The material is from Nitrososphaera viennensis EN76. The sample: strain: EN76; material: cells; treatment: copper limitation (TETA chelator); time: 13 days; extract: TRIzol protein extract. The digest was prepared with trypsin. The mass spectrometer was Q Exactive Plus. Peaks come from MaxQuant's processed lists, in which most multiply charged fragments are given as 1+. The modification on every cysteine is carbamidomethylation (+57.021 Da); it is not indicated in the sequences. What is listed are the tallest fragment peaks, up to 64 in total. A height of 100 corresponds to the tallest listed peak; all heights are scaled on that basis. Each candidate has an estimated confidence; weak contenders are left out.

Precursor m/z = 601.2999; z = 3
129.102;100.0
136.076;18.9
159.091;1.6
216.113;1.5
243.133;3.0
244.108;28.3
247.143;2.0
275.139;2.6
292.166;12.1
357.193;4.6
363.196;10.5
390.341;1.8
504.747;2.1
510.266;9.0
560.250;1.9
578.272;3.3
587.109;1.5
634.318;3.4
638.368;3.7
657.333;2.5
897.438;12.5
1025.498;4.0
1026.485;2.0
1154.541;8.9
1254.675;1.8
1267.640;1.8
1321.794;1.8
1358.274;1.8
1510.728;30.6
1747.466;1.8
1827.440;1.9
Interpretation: YKGWLEQGSDKFSTR [0.99]
Intensity explained: 56%; Bond coverage: 8 of 14; Protein's organism: Nitrososphaera viennensis
Ions assigned: y3 363.196; y4 510.266; y5 638.368; y8 897.438; y9 1025.498; y10 1154.541; y11 1267.640; y11++ 634.318; y13 1510.728; b2 292.166; y9-NH3++ 504.747; b2-NH3 275.139; int(GW-CO) 216.113; int(LE) 243.133; int(GW) 244.108; int(GWL) 357.193; immonium Y 136.076; immonium W 159.091